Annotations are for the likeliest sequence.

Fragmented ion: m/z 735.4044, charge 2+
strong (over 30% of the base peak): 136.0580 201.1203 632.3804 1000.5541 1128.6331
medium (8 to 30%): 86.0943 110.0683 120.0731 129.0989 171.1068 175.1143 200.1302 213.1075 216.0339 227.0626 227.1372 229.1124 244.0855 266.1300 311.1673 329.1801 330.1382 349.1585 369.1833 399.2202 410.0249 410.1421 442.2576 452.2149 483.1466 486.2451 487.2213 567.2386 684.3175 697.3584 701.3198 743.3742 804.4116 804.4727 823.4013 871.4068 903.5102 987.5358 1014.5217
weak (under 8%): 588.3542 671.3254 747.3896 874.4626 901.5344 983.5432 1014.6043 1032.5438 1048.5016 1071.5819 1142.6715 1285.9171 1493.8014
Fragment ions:
175.1143	y_1 +R
632.3804	y_6
747.3896	y_7 +D
804.4116	y_8 +G
903.5102	y_9 +V
1000.5541	y_10 +P
1071.5819	y_11 +A
1128.6331	y_12 +G
229.1124	b_2 +DI
399.2202	b_4 +LG
983.5432	y_10-NH3
201.1203	a_2
86.0943	imm(L/I)
Peptide: DILGAPVGDTLTAAR (0.99)
Chemical formula: C63H108N18O22 | Error: +3.9 ppm | Share of listed intensity explained: 42% | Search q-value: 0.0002 | Observed mass: 1468.794 Da

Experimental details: Proteins were proteolysed with trypsin.